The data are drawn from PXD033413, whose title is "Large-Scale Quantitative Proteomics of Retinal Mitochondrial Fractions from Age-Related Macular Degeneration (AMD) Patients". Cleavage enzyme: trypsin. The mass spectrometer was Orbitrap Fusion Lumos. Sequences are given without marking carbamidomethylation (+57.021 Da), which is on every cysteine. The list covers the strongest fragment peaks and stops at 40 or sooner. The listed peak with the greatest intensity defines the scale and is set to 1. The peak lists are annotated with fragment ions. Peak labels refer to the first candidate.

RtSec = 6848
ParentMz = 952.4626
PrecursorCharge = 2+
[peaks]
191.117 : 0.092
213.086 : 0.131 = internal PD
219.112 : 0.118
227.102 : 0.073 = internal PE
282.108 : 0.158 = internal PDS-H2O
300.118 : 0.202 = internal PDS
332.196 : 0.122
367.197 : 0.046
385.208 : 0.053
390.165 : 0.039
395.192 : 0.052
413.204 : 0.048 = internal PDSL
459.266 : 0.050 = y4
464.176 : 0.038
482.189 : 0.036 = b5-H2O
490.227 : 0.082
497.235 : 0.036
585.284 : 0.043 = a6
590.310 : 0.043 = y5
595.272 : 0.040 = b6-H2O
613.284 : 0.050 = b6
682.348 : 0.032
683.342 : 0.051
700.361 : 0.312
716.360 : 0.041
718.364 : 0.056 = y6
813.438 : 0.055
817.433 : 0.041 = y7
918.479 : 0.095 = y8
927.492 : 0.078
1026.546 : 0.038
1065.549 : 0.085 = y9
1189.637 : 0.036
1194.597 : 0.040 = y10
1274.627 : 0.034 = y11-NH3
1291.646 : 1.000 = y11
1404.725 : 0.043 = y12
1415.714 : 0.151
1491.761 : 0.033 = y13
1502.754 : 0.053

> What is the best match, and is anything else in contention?
EAPDSLPEFTVQMGNLR (confident)

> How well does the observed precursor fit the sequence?
The m/z should be 952.4646 in theory, so the error is -2.1 ppm.

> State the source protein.
Plexin-B1 (PLXNB1, O43157), residues 1453 to 1469.

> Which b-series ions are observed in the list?
b6.